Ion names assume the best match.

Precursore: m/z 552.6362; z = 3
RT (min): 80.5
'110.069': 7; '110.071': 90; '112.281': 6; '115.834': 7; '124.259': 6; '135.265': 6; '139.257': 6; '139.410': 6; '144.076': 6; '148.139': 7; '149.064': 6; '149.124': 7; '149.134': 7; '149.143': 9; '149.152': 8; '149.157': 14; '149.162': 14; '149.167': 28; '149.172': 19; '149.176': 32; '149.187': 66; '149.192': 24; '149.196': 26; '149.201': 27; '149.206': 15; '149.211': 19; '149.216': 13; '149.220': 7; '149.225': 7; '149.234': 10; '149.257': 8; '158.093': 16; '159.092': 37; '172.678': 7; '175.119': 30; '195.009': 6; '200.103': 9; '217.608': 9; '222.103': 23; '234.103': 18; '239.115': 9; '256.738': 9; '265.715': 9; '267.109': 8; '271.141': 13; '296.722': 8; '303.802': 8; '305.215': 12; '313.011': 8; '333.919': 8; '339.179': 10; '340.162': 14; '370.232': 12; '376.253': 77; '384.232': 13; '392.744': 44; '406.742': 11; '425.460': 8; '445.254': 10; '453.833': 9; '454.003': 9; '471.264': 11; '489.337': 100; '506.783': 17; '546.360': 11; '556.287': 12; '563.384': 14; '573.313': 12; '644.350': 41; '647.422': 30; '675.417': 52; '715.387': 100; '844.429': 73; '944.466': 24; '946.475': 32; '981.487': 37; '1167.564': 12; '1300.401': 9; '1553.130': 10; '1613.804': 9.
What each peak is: 175.12 is y1+ +R; 445.25 is y4+ +AQA; 573.31 is y5+ +Q; 644.35 is y6+ +A; 715.39 is y7+ +A; 844.43 is y8+ +E; 981.49 is y9+ +H; 1167.56 is y10+ +W; 376.25 is b1+ +[+304.2071]-A; 489.34 is b2+ +L; 675.42 is b3+ +W; 406.74 is b4++ +H; 471.26 is b5++ +E; 506.78 is b6++ +A; 158.09 is y1-NH3+; 556.29 is y5-NH3+; 647.42 is a3+; 200.10 is internal AQ; 239.12 is internal HE-CO; 267.11 is internal HE; 271.14 is internal AAQ; 110.07 is imm. H; 159.09 is imm. W; 305.22 is intact tag
Match: [+304.2071]-ALWHEAAQAQAR
Certainty: 99%
Alternative assignments: n/a
Mods: a TMTpro tag on the N-terminus
Calculated monoisotopic mass: 1654.8864 Da
Mass error: +0.2 ppm
Share of listed intensity explained: 52%
Backbone bonds with an ion: 9 of 11
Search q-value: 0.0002
Observed mass: 1654.887 Da

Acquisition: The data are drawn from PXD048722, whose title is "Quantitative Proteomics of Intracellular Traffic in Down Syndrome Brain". Species of origin: Mus musculus. Recorded for this sample: strain: Ts65Dn x B6C3F1 offspring; material: cerebral cortex synaptic fraction; extract: Triton-insoluble synaptic fraction. The enzyme used for digestion was trypsin. Spectra were acquired on Orbitrap Fusion.